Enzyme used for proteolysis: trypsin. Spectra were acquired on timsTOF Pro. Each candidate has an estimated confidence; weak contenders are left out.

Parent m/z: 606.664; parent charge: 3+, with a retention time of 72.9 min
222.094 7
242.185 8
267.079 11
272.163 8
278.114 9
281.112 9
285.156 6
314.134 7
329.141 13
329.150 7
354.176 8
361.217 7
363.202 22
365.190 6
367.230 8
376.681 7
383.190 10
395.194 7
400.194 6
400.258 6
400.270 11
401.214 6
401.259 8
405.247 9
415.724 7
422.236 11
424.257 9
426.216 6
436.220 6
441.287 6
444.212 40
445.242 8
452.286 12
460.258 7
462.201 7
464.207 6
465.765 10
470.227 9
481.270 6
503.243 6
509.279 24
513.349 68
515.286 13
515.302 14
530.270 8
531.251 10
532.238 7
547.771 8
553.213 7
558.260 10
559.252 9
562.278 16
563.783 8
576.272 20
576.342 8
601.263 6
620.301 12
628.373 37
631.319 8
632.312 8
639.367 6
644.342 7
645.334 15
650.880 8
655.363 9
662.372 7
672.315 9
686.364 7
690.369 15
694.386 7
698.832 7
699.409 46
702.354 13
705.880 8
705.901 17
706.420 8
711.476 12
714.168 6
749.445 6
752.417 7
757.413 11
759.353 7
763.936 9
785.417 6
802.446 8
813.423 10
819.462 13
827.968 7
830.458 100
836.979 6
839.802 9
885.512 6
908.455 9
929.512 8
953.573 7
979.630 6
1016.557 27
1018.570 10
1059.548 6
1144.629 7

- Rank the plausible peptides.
  1. YGGLQGLLSVMADIRPK - 99%

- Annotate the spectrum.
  [(830.458, "y7"), (513.349, "y4"), (699.409, "y6"), (628.373, "y5"), (1016.557, "y9"), (576.272, "b6"), (705.901, "y13-NH3++"), (819.462, "y16-NH3++"), (400.270, "y3"), (813.423, "y7-NH3"), (558.260, "b6-H2O"), (559.252, "b6-NH3"), (278.114, "b3"), (929.512, "y8"), (802.446, "b8"), (827.968, "y16++"), (415.724, "y7++"), (785.417, "b8-NH3")]

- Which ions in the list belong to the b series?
  b3, b6 and b8.

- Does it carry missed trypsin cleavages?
  None were missed.

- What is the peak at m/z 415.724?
  Ion y7++ is the peak at m/z 415.724: the last 7 residues (MADIRPK), charge 2+.

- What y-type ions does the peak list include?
  y3, y4, y5, y6, y7, y8, y9 and y16.